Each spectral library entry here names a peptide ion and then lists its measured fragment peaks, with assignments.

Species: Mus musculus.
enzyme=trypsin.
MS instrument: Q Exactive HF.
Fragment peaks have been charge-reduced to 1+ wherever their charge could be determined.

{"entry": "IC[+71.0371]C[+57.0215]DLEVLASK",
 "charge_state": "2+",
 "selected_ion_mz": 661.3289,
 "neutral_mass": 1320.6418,
 "peak_mz": [101.0717, 104.0172, 110.0720, 120.0815, 129.1027, 130.0867, 136.0762, 143.1185, 147.0592, 147.1132, 153.1028, 157.7485, 158.0930, 165.1027, 175.1197, 181.0978, 183.1134, 187.1084, 187.1451, 201.1240, 209.1039, 215.1220, 234.1457, 240.1352, 260.1436, 282.1454, 288.1388, 298.1408, 305.1826, 321.1570, 418.2670, 517.3361, 617.2641, 646.3799, 726.3318, 983.5802, 1034.5228, 1088.5300, 1141.6484, 1208.5645],
 "height": [113, 450, 514, 407, 806, 128, 1000, 145, 145, 477, 577, 77, 84, 74, 235, 585, 117, 109, 132, 122, 234, 142, 89, 95, 536, 122, 375, 125, 111, 98, 96, 97, 82, 177, 124, 289, 511, 89, 185, 185],
 "assignment": ["", "", "", "", "y1-H2O", "y1-NH3", "", "", "", "y1", "", "", "", "", "", "", "", "", "", "", "", "", "y2", "", "a2", "", "b2", "", "y3", "", "y4", "y5", "", "y6", "", "", "y9", "", "", "y10"]}
Certainty: very likely

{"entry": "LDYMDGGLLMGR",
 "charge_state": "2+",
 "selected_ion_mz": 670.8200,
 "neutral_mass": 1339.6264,
 "peak_mz": [101.0714, 104.1306, 120.0811, 129.1024, 136.0758, 147.1129, 175.1193, 189.0873, 201.1233, 215.1392, 219.1129, 223.1076, 228.1347, 229.1183, 232.1408, 233.0921, 233.1652, 235.1078, 235.1443, 242.1500, 243.1342, 251.1025, 263.1393, 267.1162, 272.1716, 321.1309, 380.1606, 392.1812, 398.1710, 440.2619, 555.2892, 646.3724, 655.3469, 702.3570, 703.3920, 818.4193, 830.4165, 943.4993, 949.4610, 1112.5237],
 "height": [41, 22, 466, 31, 507, 51, 50, 25, 53, 32, 22, 58, 19, 73, 32, 41, 95, 37, 20, 55, 25, 64, 68, 51, 53, 29, 194, 71, 61, 1000, 21, 26, 25, 154, 149, 204, 209, 24, 79, 31],
 "assignment": ["", "", "", "", "imm Y", "", "y1", "", "a2", "", "", "", "internal-GGL", "b2", "y2", "", "", "", "", "", "", "", "", "", "", "", "", "b3", "", "", "", "y6", "", "", "y7", "y8", "", "", "y9", "y10"]}
Certainty: near certain